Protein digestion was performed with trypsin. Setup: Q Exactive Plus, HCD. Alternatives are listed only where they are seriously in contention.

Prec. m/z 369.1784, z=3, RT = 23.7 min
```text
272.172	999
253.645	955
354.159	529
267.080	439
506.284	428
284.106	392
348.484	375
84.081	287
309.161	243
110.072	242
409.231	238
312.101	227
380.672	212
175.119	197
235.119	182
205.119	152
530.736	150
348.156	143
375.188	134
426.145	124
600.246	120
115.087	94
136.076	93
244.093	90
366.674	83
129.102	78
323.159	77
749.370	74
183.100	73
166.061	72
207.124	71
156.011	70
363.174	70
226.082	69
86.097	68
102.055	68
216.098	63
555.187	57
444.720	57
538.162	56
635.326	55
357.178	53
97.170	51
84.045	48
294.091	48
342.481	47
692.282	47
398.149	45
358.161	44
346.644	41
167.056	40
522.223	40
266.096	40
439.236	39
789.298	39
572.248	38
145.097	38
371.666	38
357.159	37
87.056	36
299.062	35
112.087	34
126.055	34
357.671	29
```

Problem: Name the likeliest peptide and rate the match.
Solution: C[Nethylmaleimide]KNEPHPR (near certain)

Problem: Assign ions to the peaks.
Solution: 84.045 -> immonium E-H2O, 84.081 -> immonium K-NH3, 87.056 -> immonium N, 102.055 -> immonium E, 110.072 -> immonium H, 112.087 -> immonium R-NH3, 175.119 -> y1+, 205.119 -> y3++, 207.124 -> internal PH-CO, 216.098 -> internal NE-CO, 226.082 -> internal NE-H2O, 235.119 -> internal PH, 244.093 -> internal NE, 253.645 -> y4++, 272.172 -> y2+, 309.161 -> y5-H2O++, 357.159 -> b2+, 363.174 -> precursor-H2O+++, 366.674 -> y6-NH3++, 375.188 -> y6++, 409.231 -> y3+, 439.236 -> y7++, 506.284 -> y4+, 572.248 -> a4+, 600.246 -> b4+, 635.326 -> y5+, 749.370 -> y6+

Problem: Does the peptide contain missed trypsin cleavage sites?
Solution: It contains 1, located after K2.

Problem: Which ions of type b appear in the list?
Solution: b2 and b4.

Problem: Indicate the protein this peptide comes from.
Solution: Bifunctional glutamate/proline--tRNA ligase (GluProRS, P28668), residues 365 to 372.